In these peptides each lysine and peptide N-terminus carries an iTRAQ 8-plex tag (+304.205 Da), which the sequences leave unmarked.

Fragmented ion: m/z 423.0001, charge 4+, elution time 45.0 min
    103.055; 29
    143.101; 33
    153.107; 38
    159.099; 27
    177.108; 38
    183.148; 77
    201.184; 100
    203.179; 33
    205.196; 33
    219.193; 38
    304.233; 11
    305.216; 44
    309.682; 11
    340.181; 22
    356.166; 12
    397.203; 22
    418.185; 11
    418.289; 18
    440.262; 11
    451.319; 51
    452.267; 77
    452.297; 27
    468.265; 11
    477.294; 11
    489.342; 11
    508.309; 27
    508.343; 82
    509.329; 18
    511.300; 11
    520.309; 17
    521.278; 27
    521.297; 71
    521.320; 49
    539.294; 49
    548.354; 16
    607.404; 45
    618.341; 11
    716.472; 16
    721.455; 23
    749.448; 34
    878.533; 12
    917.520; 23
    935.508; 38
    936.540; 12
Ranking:
1. FSPLEGFVGK (confidence 0.99)
Modified residues: only the fixed ones | Formula: C66[13C]14H125N17[15N]2O20 | Calculated monoisotopic mass: 1687.9759 Da | Matched intensity: 41% | Backbone bonds with an ion: 7 of 9 | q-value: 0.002 | Protein match: CRISPR-associated protein Cmr3 (TEU_10795, A0A097QWF6) | Position in protein: 130-139 | Protein's organism: Thermococcus eurythermalis | Precursor neutral mass: 1687.971 Da | Order not fixed by the main ion series: P3-L4, E5-G6
Matched peaks: 508.343 y2; 452.267 b1; 521.297 b2-18; 451.319 y1; 539.294 b2; 607.404 y3; 935.508 b6; 749.448 b4; 721.455 a4; 917.520 b6-18; 340.181 internal PLE; 397.203 internal PLEG; 511.300 a2; 618.341 b3-18

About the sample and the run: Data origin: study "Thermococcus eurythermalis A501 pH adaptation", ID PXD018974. The sample was obtained from Thermococcus eurythermalis. The sample: strain: A501; material: cells; medium: Thermococcales rich medium; time: mid-exponential phase; mixed conditions: pH 4, pH 7 (control), pH 9; genome: CP008887-CP008888. Protease: trypsin. The mass spectrometer used for acquisition was TripleTOF 5600.